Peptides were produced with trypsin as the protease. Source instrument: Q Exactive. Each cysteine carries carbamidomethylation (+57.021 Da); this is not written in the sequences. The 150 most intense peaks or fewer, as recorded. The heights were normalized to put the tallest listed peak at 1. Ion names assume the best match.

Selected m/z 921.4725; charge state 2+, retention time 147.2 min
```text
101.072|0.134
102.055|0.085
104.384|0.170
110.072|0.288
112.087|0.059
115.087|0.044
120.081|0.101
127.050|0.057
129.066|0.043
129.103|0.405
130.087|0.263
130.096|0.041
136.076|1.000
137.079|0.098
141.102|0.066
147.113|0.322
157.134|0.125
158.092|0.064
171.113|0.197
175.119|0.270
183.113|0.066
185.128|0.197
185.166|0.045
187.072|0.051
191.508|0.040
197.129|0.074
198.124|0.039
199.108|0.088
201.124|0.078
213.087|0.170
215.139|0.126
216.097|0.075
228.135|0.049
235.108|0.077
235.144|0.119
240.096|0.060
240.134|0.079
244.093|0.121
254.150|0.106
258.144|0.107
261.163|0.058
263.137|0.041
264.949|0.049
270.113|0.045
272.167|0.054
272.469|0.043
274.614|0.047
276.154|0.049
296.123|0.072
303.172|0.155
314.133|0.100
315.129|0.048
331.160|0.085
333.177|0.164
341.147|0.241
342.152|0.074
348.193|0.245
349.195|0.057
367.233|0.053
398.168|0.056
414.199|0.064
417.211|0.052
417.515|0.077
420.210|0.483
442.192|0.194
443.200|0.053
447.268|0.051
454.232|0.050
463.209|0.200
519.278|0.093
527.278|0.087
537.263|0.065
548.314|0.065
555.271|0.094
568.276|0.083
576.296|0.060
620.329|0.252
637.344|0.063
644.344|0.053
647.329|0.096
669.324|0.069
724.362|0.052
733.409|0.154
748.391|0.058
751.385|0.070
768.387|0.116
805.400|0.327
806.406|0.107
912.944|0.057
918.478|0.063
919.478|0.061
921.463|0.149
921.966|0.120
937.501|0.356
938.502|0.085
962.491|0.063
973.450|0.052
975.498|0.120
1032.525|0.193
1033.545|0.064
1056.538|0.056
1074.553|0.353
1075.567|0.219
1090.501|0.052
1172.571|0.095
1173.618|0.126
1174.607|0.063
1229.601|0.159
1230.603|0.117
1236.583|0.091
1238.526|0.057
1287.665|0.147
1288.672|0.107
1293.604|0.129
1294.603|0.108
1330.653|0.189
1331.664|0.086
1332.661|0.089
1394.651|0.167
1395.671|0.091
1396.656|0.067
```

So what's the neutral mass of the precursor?
1840.930 Da [(m/z − 1.00728) × 2].

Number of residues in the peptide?
Its length is 17 residues.

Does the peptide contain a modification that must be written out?
Modifications to report: none.

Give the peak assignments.
y1 147.113
y2 276.154
y3 333.177
y4 420.210
y5 519.278
y6 620.329
y7 733.409
y9 937.501
y10 1074.553
y11 1173.618
y12 1287.665
y12++ 644.344
b2 199.108
b3 314.133
b4 442.192
b5 555.271
b6 669.324
b7 768.387
y1-H2O 129.103
y1-NH3 130.087
y2-H2O 258.144
y10-H2O 1056.538
b3-H2O 296.123
b5-H2O 537.263
a2 171.113
a4 414.199
a5 527.278
int PDQ 341.147
int PDQL 454.232
int PDQLN 568.276
immonium Q 101.072
immonium E 102.055
immonium H 110.072
immonium F 120.081
int PDQ isotope 342.152
b4 isotope 443.200
y9 isotope 938.502
y12 isotope 1288.672

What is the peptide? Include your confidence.
TPDQLNVHGFITVSGEK (prob. 0.99)

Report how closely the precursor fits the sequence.
-0.8 ppm, based on a calculated m/z of 921.4732.

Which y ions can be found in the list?
y1, y2, y3, y4, y5, y6, y7, y9, y10, y11 and y12.

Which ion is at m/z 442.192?
Ion b4 is the peak at m/z 442.192: the first 4 residues (TPDQ), charge 1+.

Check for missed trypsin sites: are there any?
Missed sites: 0.